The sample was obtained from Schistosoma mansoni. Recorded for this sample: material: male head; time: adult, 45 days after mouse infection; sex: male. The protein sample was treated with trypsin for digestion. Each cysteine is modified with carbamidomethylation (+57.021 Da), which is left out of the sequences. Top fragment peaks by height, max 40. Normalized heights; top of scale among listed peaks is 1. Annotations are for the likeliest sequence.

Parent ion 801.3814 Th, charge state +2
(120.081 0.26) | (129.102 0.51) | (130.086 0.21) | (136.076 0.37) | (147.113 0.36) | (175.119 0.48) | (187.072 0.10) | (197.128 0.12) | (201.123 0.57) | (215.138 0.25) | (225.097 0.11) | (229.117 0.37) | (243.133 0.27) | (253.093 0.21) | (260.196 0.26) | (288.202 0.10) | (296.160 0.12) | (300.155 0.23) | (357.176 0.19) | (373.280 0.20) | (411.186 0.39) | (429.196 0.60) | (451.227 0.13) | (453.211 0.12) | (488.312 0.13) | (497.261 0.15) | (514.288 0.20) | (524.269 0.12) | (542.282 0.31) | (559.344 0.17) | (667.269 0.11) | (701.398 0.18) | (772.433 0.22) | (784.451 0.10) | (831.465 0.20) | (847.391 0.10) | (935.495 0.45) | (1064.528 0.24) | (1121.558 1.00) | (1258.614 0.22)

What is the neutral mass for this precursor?
A neutral mass of 1600.748 Da follows from (m/z − 1.00728) × 2.

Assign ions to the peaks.
y1 175.119 | y6 701.398 | y7 772.433 | y8 935.495 | y9 1064.528 | y10 1121.558 | y11 1258.614 | b2 229.117 | b6 667.269 | a2 201.123 | int GE 187.072 | int IE-CO 215.138 | int DH-CO 225.097 | int IE 243.133 | int DH 253.093 | imm Y 136.076

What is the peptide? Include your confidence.
DIDHGEYAGNIIER
Reliability: 99%